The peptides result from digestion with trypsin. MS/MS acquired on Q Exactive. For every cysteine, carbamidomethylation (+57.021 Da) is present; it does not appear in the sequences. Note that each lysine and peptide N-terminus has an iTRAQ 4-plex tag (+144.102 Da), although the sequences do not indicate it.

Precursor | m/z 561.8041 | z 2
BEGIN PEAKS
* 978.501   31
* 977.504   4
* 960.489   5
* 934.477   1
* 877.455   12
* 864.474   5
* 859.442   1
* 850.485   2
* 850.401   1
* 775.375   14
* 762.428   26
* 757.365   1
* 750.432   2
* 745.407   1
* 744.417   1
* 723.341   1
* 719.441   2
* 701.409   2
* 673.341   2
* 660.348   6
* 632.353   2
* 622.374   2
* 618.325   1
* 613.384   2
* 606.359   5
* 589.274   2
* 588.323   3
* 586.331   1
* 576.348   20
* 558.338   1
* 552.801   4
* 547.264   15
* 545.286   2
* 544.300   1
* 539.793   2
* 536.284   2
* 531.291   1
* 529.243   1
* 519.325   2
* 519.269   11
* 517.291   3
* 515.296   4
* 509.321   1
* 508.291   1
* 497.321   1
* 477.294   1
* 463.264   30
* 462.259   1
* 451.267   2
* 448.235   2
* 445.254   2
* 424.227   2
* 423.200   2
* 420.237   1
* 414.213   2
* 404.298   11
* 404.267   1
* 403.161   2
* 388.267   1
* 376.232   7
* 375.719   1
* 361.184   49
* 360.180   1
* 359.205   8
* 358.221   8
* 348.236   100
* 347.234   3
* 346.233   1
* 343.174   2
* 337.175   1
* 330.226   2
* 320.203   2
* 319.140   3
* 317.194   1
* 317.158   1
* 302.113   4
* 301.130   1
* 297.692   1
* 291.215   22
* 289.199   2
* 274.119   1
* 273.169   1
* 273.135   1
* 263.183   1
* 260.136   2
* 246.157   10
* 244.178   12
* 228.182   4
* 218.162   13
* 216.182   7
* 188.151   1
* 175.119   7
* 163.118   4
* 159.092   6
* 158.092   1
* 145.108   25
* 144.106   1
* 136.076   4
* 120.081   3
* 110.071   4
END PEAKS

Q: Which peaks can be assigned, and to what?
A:
291.215  y1+
348.236  y2+
463.264  y3+
576.348  y4+
762.428  y5+
877.455  y6+
246.157  b1+
361.184  b2+
547.264  b3+
660.348  b4+
775.375  b5+
330.226  y2-H2O+
445.254  y3-H2O+
558.338  y4-H2O+
744.417  y5-H2O+
745.407  y5-NH3+
859.442  y6-H2O+
343.174  b2-H2O+
757.365  b5-H2O+
218.162  a1+
519.269  a3+
632.353  a4+
552.801  prec-H2O++
274.119  internal DW-CO
302.113  internal DW
159.092  imm. W
145.108  tag ion

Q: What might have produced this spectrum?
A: TDWLDGK
Conf.: 99%
Also possible: nothing close

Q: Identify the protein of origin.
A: Peptidyl-prolyl cis-trans isomerase F, mitochondrial (Ppif, Q99KR7), residues 160 to 166; it is shared, with other genes numbering 1.

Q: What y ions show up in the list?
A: y1, y2, y3, y4, y5 and y6.

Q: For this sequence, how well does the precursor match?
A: Error -2.1 ppm vs. calculated m/z 561.8053.

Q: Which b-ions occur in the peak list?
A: b1, b2, b3, b4 and b5.